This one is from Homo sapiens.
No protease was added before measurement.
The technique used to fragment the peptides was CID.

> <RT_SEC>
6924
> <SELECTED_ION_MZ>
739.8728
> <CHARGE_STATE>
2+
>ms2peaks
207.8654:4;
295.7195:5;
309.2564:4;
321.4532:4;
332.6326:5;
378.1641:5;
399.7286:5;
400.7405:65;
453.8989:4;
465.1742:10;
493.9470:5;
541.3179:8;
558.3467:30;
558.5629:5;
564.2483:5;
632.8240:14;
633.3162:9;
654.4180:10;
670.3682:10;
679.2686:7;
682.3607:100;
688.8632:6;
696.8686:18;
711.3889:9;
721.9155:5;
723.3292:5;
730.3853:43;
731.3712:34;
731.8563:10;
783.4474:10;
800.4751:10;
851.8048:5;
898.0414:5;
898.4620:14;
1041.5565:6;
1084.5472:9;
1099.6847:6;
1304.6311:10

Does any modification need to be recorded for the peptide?
Nope.

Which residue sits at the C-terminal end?
The residue is arginine (R).

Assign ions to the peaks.
558.3467 (y5) | 800.4751 (y7) | 400.7405 (y7 2+) | 632.8240 (y10 2+) | 682.3607 (y11 2+) | 378.1641 (b3) | 564.2483 (b4) | 679.2686 (b5) | 1304.6311 (b11) | 541.3179 (y5-NH3) | 670.3682 (y6-NH3) | 783.4474 (y7-NH3) | 898.4620 (y8-NH3) | 1084.5472 (y9-NH3) | 465.1742 (internal-YWD)

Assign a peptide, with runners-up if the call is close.
DVYWDIEGAVRR, 0.99

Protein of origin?
GPI-anchor transamidase component PIGS (PIGS, Q96S52), residues 242 to 253.

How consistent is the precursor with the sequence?
Theoretical m/z 739.8730; mass error -0.2 ppm.